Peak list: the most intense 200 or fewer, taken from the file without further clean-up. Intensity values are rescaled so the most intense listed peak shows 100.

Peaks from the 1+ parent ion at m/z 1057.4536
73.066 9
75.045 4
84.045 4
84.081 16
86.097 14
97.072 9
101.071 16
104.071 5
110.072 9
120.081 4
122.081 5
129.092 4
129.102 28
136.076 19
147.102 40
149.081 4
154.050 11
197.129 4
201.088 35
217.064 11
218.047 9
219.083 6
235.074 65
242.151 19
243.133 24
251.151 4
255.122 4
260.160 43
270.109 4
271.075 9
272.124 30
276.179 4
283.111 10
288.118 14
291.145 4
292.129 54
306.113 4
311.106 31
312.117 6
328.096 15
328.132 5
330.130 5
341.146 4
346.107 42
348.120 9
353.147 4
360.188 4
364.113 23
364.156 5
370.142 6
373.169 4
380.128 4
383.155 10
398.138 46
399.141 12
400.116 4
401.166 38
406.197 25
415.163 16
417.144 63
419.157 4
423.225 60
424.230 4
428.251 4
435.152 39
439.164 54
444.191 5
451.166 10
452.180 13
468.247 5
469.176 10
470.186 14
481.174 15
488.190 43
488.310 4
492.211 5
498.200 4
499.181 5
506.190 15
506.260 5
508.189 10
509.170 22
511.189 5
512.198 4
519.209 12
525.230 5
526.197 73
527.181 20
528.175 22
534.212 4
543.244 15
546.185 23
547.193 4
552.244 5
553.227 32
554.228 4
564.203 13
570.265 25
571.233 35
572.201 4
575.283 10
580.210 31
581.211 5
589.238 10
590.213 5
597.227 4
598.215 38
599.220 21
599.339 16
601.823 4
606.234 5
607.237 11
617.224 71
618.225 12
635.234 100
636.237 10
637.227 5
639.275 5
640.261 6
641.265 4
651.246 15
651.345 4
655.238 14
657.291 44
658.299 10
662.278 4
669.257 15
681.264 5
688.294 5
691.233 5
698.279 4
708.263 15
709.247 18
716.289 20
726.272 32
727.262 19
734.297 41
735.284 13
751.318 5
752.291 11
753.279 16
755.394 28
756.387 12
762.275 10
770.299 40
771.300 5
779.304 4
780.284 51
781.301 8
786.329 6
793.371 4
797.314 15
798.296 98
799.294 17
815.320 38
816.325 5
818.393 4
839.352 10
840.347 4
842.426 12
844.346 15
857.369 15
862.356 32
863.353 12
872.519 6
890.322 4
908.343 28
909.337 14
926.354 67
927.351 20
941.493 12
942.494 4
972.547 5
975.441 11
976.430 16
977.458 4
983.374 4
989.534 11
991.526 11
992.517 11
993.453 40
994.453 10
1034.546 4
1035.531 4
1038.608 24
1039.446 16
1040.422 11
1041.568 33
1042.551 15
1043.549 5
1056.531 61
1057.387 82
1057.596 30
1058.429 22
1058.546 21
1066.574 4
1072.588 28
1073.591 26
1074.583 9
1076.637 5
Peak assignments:
84.045,E-H2O immonium
86.097,L/I immonium
101.071,Q immonium
136.076,Y immonium
201.088,b2
242.151,y2-H2O
260.160,y2
270.109,internal-AES-H2O
272.124,b3
288.118,internal-AES
312.117,internal-EAE-H2O
330.130,internal-EAE
373.169,a4
380.128,internal-SM(+15.99)Y-H2O
383.155,b4-H2O
398.138,internal-SM(+15.99)Y
399.141,internal-SM(+15.99)Y iso1
401.166,b4
423.225,y3
424.230,y3 iso1
435.152,internal-AESM(+15.99)
439.164,internal-M(+15.99)YQ
470.186,b5-H2O
506.260,y4-CH4SO
526.197,internal-SM(+15.99)YQ
527.181,internal-ESM(+15.99)Y
552.244,y4-H2O
553.227,y4-NH3
554.228,y4-NH3 iso1
571.233,b6-CH4SO
607.237,a6
617.224,b6-H2O
618.225,b6-H2O iso1
635.234,b6
636.237,b6 iso1
639.275,y5-H2O
640.261,y5-NH3
641.265,y5-NH3 iso1
657.291,y5
658.299,y5 iso1
734.297,b7-CH4SO
770.299,a7
771.300,a7 iso1
780.284,b7-H2O
786.329,y6
793.371,y7-CH4SO
798.296,b7
799.294,b7 iso1
839.352,y7-H2O
857.369,y7
862.356,b8-CH4SO
863.353,b8-CH4SO iso1
908.343,b8-H2O
926.354,b8
927.351,b8 iso1
993.453,prec-CH4SO
994.453,prec-CH4SO iso1
1039.446,prec-H2O
1040.422,prec-NH3
Assignment: AEAESM(+15.99)YQI [0.99]
Error: +2.8 ppm
Cleavages seen: 6 of 8
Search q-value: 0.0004
Protein match: Keratin, type II cytoskeletal 8 (KRT8, P05787)
Location: 276-284
Taxon: Homo sapiens
Neutral mass: 1056.446 Da
Order not shown by the fragments: A1-E2, S5-M6

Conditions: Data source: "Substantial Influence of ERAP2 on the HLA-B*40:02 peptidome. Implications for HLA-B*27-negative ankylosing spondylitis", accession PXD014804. The sample was sourced from Homo sapiens. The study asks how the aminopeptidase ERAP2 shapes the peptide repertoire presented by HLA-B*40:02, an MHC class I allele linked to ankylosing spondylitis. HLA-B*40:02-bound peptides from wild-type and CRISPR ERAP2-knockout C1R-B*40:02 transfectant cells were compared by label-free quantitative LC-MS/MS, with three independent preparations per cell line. Sample details: strain: HMy2.C1R transfected with HLA-B*40:02; material: B lymphoblastoid cells; extract: HLA class I-bound peptides (W6/32 immunoaffinity, acid elution). No enzymatic digestion preceded the measurement of these peptides. MS/MS on Q Exactive, fragmentation by HCD.